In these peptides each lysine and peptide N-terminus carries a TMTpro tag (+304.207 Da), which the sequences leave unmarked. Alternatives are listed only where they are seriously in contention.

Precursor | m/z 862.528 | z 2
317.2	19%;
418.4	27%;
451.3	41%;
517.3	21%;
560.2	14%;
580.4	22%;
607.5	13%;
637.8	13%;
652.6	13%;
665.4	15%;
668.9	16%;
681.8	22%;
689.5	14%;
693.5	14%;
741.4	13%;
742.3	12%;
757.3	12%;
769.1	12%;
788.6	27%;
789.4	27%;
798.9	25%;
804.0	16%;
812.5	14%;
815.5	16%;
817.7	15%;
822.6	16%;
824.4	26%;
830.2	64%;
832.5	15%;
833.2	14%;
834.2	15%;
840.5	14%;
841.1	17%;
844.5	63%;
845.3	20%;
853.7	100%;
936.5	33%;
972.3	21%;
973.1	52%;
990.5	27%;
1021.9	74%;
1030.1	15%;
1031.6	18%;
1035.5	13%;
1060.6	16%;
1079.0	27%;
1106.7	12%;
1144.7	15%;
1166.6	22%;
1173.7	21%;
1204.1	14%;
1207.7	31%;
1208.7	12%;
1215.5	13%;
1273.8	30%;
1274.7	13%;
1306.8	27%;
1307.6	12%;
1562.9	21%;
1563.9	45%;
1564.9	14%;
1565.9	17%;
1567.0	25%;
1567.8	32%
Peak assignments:
parent-18^2 853.7
y1 451.3
y5 936.5
y8 1207.7
b9 1273.8
y9 1306.8
b5 788.6
b1 418.4
y2 580.4
b2 517.3
b7 1031.6
y4 822.6
b8 1144.7
b4 689.5
y3 693.5
b9 iso1 1274.7
y6 1035.5
y9 iso1 1307.6
y8 iso1 1208.7
y7 1106.7
Interpretation: LVTAVNEIEK (99%)
Mods: only the fixed ones | Chemical formula: C65[13C]14H136N14[15N]4O23 | Bond coverage: 9 of 9 | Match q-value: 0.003 | Protein's organism: Drosophila melanogaster | Measured neutral mass: 1723.041 Da

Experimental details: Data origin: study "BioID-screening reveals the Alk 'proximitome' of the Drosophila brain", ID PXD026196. organism=Drosophila melanogaster. Conditions of this sample: material: larval brain; extract: streptavidin pull-down of biotinylated proteins. Digest: trypsin. Which instrument and fragmentation? Orbitrap Fusion Lumos and CID. Fragment m/z values are accurate only to about 0.5.